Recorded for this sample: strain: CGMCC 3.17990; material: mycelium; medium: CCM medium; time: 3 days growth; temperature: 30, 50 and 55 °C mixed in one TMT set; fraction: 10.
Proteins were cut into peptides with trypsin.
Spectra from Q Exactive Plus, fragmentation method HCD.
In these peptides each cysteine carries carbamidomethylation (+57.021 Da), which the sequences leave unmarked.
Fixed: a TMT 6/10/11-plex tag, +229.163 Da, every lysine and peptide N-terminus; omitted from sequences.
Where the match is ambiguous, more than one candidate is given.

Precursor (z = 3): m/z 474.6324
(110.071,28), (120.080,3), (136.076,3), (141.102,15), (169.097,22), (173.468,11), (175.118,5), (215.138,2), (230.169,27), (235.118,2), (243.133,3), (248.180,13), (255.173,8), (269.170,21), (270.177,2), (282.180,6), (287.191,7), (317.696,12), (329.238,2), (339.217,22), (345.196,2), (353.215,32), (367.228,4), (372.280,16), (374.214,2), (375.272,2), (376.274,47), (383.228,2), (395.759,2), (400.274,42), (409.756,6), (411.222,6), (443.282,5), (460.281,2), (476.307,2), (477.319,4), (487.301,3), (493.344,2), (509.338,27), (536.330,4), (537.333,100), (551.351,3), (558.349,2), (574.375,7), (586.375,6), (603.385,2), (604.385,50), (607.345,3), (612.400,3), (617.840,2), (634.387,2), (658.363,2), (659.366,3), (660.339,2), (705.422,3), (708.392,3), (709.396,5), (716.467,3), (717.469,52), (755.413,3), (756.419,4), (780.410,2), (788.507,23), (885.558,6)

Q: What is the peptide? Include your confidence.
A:
1. GIHPALEVK | 0.99

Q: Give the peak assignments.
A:
- y1, 376.274
- y3, 604.385
- y4, 717.469
- y5, 788.507
- y6, 885.558
- y6^2+, 443.282
- b1, 287.191
- b2, 400.274
- b3, 537.333
- b3^2+, 269.170
- b4, 634.387
- b4^2+, 317.696
- b5, 705.422
- b5^2+, 353.215
- b6^2+, 409.756
- y3-18, 586.375
- a2, 372.280
- a3, 509.338
- int. PA-28, 141.102
- int. PA, 169.097
- int. LE-28, 215.138
- int. HP, 235.118
- int. LE, 243.133
- int. PAL, 282.180
- int. PALE, 411.222
- Imm-H, 110.071
- tag ion, 230.169

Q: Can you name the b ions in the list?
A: b1, b2, b3, b4, b5 and b6.